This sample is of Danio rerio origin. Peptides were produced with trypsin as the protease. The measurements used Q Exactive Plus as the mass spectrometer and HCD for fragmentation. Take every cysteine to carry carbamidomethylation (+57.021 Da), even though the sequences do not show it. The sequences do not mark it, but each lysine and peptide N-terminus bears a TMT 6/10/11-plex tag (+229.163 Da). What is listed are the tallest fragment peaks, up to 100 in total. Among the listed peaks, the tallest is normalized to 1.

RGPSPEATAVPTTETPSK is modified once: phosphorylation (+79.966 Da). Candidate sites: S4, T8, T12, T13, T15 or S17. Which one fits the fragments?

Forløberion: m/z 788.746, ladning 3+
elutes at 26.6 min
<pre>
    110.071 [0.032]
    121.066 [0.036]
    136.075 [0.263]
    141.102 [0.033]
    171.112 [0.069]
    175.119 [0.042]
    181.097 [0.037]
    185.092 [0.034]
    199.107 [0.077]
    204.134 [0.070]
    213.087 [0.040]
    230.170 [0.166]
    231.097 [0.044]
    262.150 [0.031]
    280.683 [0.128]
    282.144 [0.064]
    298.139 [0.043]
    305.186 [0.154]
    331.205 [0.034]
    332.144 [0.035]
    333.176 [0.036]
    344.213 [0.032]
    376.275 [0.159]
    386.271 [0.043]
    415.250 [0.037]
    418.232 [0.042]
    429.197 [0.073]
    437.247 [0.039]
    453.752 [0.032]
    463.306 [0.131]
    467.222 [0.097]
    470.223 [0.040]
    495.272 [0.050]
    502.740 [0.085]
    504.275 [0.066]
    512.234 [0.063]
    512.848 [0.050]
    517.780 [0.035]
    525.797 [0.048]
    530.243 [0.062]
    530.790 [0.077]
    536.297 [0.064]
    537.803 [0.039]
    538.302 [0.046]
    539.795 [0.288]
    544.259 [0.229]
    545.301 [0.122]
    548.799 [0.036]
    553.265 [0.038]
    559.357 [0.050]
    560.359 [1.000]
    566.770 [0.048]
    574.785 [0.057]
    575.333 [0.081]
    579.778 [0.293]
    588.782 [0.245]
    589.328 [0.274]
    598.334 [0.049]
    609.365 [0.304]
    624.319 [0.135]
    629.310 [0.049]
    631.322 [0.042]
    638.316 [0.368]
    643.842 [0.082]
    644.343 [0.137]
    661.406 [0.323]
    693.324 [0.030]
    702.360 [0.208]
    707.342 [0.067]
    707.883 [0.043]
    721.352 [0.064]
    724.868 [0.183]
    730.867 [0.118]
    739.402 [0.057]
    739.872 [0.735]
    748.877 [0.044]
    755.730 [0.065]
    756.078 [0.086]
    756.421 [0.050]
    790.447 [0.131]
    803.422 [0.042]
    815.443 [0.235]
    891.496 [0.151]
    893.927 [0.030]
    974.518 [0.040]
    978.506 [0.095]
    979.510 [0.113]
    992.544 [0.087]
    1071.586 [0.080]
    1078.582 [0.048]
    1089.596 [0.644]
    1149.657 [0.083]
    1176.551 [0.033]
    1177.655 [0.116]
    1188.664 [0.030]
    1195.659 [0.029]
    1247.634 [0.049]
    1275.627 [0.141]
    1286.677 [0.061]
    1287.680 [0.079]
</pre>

The modification is located at S4, i.e. RGPS(+79.97)PEATAVPTTETPSK. It is S4, and not T8, that fits b6++ at 467.222, b7++ at 502.740 and b4 at 707.342. Checked against b9++ at 588.782, b10++ at 638.316 and y8 at 1089.596: S4 fits, no fit for T12. b9++ at 588.782, b10++ at 638.316 and y8 at 1089.596 can be explained by S4 but not by T13.

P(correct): 0.99
What each peak is: 171.11 internal AV | 181.10 internal PT-H2O | 185.09 internal PS | 199.11 internal PT | 213.09 internal TE-H2O | 230.17 whole tag | 231.10 internal TE | 280.68 y3++ | 298.14 internal PEA | 305.19 b4-H3PO4++ | 331.21 y4++ | 332.14 internal TTE | 376.28 y1 | 386.27 b1 | 418.23 b6-H3PO4++ | 429.20 internal PTTE | 437.25 y6-H2O++ | 453.75 b7-H3PO4++ | 463.31 y2 | 467.22 b6++ | 470.22 internal PEATA | 502.74 b7++ | 504.28 b8-H3PO4++ | 530.24 internal PTTET | 536.30 y8-H2O++ | 539.80 b9-H3PO4++ | 544.26 b8-H2O++ | 545.30 y8++ | 553.27 b8++ | 560.36 y3 | 579.78 b9-H2O++ | 588.78 b9++ | 589.33 b10-H3PO4++ | 609.37 b4-H3PO4 | 629.31 b10-H2O++ | 638.32 b10++ | 661.41 y4 | 707.34 b4 | 707.88 y12-NH3++ | 756.08 parent-H3PO4+++ | 790.45 y5 | 803.42 b14-H3PO4++ | 891.50 y6 | 893.93 b15-H2O++ | 992.54 y7 | 1071.59 y8-H2O | 1078.58 b9-H3PO4 | 1089.60 y8 | 1176.55 b9 | 1177.66 b10-H3PO4 | 1188.66 y9 | 1247.63 a10 | 1275.63 b10